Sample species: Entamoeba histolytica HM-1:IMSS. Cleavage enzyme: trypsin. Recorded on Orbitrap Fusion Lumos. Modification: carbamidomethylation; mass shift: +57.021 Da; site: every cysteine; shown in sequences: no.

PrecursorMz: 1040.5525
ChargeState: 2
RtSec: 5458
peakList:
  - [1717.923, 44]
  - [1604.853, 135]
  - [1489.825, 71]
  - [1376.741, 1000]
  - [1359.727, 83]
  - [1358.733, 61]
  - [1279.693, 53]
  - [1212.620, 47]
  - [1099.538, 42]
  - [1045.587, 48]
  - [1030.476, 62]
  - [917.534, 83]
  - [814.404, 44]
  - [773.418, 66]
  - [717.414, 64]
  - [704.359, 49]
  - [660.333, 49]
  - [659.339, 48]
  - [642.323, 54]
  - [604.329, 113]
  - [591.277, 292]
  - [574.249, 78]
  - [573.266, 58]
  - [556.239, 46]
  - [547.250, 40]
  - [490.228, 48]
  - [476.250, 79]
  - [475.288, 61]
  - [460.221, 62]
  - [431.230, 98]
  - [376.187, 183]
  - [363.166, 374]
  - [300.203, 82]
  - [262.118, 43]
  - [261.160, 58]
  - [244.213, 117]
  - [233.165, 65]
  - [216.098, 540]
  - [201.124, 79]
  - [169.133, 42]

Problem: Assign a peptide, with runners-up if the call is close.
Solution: TNFIDIPSFQSLIENTIK
How sure: 99%
Close rivals: none

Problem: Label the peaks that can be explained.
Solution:
475.288 y4+
604.329 y5+ +E
717.414 y6+ +I
917.534 y8+ +SL
1045.587 y9+ +Q
1279.693 y11+ +SF
1376.741 y12+ +P
1489.825 y13+ +I
1604.853 y14+ +D
1717.923 y15+ +I
216.098 b2+ +TN
363.166 b3+ +F
476.250 b4+ +I
591.277 b5+ +D
704.359 b6+ +I
1358.733 y12-H2O+
1359.727 y12-NH3+
573.266 b5-H2O+
574.249 b5-NH3+
201.124 int SL
233.165 int FI-CO
261.160 int FI
262.118 int NF
376.187 int FID
460.221 int PSFQ
490.228 int NFID
547.250 int PSFQS
660.333 int PSFQSL

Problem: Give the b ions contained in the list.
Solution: b2, b3, b4, b5 and b6.

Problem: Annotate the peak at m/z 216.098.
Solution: The ion b2+ gives the peak at m/z 216.098; it corresponds to the first 2 residues (TN), charge 1+.

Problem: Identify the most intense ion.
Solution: Peak m/z 1376.741 -> y12+: the last 12 residues (PSFQSLIENTIK), charge 1+.